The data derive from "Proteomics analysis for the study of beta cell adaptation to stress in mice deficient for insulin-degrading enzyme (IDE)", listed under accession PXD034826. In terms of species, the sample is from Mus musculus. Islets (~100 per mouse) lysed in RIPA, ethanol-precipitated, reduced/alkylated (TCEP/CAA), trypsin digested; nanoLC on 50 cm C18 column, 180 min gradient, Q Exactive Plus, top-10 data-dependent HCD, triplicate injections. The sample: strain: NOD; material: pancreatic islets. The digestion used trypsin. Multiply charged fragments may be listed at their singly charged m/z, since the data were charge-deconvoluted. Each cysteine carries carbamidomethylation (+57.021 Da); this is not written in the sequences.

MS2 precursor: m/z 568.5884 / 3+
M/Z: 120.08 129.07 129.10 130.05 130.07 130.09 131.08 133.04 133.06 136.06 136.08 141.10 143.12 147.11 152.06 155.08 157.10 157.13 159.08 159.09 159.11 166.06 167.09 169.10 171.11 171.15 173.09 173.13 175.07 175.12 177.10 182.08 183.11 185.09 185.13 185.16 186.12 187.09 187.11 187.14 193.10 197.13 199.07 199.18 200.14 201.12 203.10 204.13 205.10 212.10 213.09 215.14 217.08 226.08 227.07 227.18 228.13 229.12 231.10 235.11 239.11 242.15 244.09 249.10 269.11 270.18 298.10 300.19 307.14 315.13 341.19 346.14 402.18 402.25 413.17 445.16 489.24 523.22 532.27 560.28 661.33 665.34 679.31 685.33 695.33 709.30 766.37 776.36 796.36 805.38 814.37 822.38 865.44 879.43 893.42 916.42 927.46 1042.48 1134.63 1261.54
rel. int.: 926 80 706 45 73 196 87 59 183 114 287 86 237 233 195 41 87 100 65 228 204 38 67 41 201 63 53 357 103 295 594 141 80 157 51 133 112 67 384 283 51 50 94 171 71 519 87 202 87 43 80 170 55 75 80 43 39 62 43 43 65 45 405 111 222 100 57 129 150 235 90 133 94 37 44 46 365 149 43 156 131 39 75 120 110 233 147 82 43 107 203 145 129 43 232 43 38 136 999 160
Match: GFQDDVDIEDQTHGK (0.98)
Formula: C71H106N20O29
Theoretical neutral mass: 1702.7435 Da
Error: -0.1 ppm
Share of listed intensity explained: 27%
Cleavages seen: 7 of 14
Organism: Mus musculus
Observed mass: 1702.743 Da
Termini: one end was not made by the enzyme
Order not shown by the fragments: G1-F2, Q3-V6, D7-I8, D10-T12
Peak identities: 120.08 immonium F, 129.10 y1-H2O, 177.10 a2, 187.11 y2-NH3, 147.11 y1, 814.37 y7, 204.13 y2, 130.09 y1-NH3, 1042.48 y9, 685.33 y6, 186.12 y2-H2O, 341.19 y3, 205.10 b2, 187.09 b2-H2O, 445.16 internal DDVD, 796.36 y7-H2O